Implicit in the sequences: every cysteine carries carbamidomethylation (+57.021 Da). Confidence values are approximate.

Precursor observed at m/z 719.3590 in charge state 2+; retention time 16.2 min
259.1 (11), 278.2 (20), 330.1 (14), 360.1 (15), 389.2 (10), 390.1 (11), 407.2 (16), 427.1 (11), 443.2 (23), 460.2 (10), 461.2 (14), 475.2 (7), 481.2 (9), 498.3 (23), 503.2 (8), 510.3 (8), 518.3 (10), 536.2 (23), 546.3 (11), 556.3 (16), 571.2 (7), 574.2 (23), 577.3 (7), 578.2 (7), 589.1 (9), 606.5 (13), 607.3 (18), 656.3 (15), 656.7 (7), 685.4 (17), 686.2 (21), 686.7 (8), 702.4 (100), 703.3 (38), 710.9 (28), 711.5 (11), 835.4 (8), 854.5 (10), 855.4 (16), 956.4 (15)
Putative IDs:
1. LLAGQTGGHQDANR (90%)
Mods: none | Chemical formula: C58H96N22O21 | Precursor mass error: -6.0 ppm | Intensity explained: 12% | Bond coverage: 6 of 13 | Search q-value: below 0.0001 | Taxon: Prymnesium parvum
Matched peaks:
556.3	a6
360.1	y3
606.5	y12^2
854.5	y8
835.4	b9
571.2	y11^2
475.2	y4

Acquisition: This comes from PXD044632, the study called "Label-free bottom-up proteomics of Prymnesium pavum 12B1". The origin of the sample is Prymnesium parvum. Protease: trypsin. Instrument: Orbitrap Fusion; fragmentation: CID. The fragment scans are low resolution (about ±0.5 m/z).